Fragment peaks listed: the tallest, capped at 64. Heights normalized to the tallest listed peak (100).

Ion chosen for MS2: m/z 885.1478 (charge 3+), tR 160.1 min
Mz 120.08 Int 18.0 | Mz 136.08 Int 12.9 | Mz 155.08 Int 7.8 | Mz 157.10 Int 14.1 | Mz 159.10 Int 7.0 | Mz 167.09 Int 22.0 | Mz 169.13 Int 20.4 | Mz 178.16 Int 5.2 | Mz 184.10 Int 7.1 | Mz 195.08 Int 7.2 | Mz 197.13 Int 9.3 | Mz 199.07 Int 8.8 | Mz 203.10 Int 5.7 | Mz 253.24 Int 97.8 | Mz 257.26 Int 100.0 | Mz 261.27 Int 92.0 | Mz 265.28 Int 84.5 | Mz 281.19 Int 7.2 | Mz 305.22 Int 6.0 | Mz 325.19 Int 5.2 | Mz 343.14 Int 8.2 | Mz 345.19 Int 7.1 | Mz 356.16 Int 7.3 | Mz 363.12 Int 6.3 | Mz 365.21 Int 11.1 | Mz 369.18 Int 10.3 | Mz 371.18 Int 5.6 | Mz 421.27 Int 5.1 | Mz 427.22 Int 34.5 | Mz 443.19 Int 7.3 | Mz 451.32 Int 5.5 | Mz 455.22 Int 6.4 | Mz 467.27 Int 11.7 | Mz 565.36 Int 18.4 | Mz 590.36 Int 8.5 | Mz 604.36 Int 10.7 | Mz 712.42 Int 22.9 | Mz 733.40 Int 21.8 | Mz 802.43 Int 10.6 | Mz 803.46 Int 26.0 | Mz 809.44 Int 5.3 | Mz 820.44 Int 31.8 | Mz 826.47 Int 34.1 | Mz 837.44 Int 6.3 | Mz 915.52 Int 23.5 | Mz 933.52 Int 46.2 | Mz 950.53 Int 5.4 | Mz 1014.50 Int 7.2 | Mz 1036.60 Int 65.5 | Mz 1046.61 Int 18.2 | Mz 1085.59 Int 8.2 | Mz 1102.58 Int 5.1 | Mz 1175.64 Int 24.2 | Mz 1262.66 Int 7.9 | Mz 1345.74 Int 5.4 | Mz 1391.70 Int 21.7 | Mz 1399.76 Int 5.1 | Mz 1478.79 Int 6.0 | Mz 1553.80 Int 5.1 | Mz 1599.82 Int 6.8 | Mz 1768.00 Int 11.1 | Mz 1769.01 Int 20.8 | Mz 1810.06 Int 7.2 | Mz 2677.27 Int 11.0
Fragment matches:
451.32 → y1 +K[+304.2071]
565.36 → y2 +N
712.42 → y3 +F
826.47 → y4 +N
1036.60 → y6 +PL
1478.79 → y11
604.36 → b3 +[+304.2071]-ADL
733.40 → b4 +E
820.44 → b5 +S
933.52 → b6 +L
1046.61 → b7 +L
1175.64 → b8 +E
1262.66 → b9 +S
809.44 → y4-NH3
802.43 → b5-H2O
915.52 → b6-H2O
1599.82 → b13-H2O
356.16 → internal PSGN
427.22 → internal LESP
120.08 → imm. F
Rank 1: [+304.2071]-ADLESLLESPSGNPLNFNK[+304.2071]
Estimated confidence: confident
Modifications: a TMTpro tag on the N-terminus and a TMTpro tag on K19; Molecular formula: C105[13C]14H191N25[15N]4O38; Calculated monoisotopic mass: 2652.4256 Da; Precursor mass error: -1.5 ppm; Explained intensity: 36%; Cleavages seen: 12 of 18; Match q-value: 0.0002; Precursor neutral mass: 2652.422 Da

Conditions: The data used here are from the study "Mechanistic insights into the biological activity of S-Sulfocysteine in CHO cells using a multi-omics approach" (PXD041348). The sample originates from Cricetulus griseus. The sample: run type: fraction series; strain: CHO-K1 GS; material: cells; extract: tryptic peptides, high pH reversed-phase fraction; fraction: fraction 3. The proteins had been digested by trypsin. Measured on timsTOF Pro.